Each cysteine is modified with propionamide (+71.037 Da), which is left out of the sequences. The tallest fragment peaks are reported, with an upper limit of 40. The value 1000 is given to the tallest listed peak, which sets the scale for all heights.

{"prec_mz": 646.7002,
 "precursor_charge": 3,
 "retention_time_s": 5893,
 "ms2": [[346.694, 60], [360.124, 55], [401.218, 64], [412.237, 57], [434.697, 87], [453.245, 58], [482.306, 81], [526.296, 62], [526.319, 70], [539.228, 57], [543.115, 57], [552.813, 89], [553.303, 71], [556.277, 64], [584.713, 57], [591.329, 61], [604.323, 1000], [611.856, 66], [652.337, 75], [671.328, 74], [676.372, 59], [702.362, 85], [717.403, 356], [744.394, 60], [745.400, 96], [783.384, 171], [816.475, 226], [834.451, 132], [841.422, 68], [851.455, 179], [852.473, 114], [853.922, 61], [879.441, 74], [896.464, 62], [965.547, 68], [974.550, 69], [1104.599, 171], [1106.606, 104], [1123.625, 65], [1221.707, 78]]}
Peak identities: 604.323 [y5], 717.403 [y6 +I], 816.475 [y7 +V], 974.550 [y9 +SA], 851.455 [b8], 526.296 [b10^2+ +LS], 1221.707 [b12 +AV], 1104.599 [b11-H2O], 552.813 [b11-H2O^2+], 453.245 [int. IHTT]
Best match: LGDIHTTLLSAVIPNAFR (probable, 90%)
Intensity explained: 50% | Cleavages seen: 6 of 17 | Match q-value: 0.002 | Species: Homo sapiens | Neutral mass: 1937.079 Da

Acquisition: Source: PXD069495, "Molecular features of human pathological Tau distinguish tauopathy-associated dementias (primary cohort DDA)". Species: Homo sapiens. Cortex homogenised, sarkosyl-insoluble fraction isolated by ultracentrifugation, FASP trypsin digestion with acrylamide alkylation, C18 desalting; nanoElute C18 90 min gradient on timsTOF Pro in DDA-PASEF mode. Sample conditions: material: cerebral cortex; clinical group: chronic traumatic encephalopathy; extract: sarkosyl-insoluble fraction. The proteins had been digested by trypsin. MS instrument: timsTOF Pro.